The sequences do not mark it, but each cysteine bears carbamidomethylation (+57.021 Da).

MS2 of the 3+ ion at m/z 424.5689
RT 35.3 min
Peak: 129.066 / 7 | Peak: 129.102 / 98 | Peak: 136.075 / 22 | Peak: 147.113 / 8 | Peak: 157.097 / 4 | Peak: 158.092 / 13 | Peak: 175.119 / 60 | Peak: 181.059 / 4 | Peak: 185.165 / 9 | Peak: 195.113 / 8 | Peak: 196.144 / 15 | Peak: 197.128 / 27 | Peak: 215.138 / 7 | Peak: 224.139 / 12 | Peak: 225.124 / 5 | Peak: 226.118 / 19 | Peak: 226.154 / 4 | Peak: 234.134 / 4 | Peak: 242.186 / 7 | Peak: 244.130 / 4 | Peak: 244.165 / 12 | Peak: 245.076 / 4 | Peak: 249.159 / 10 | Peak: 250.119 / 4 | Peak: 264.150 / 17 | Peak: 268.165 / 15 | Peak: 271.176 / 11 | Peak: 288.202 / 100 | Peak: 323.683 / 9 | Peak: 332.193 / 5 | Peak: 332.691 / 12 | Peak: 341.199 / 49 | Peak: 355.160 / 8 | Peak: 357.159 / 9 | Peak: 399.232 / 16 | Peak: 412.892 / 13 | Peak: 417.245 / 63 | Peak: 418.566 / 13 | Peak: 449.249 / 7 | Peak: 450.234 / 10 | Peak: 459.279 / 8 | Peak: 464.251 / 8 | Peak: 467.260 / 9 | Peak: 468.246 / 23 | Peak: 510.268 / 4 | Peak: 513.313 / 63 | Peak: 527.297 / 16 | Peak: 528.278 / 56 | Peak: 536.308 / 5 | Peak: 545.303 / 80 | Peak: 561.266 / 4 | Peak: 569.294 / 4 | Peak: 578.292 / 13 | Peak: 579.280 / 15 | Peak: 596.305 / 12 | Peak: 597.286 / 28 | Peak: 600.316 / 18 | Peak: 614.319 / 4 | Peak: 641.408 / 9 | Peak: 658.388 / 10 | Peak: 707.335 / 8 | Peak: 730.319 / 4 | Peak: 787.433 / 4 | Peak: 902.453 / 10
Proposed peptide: QLKDQ[Deamidated]LQEIR
Est. probability: 99%
Other contenders: none
Mods: deamidation on Q5
Monoisotopic mass: 1270.6881 Da
Precursor mass error: -2.5 ppm
Backbone bonds with an ion: 7 of 9
Protein's organism: Homo sapiens
Observed mass: 1270.685 Da
Peak annotations: y1-NH3+ at 158.092, y1+ at 175.119, b2-H2O+ at 224.139, b2-NH3+ at 225.124, b4-H2O++ at 234.134, internal-LK at 242.186, internal-KD at 244.130, internal-DQ[Deamidated] at 245.076, y4-H2O++ at 264.150, y2-NH3+ at 271.176, y2+ at 288.202, y3-H2O+ at 399.232, y3+ at 417.245, precursor-H2O+++ at 418.566, b4-H2O+ at 467.260, b4-NH3+ at 468.246, y4-H2O+ at 527.297, y4-NH3+ at 528.278, y4+ at 545.303, b5-H2O+ at 596.305, b5-NH3+ at 597.286, b5+ at 614.319, y5+ at 658.388, y6+ at 787.433, y7+ at 902.453

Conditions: The sample comes from Homo sapiens. Proteins were cut into peptides with trypsin. Precursor fragmentation: HCD.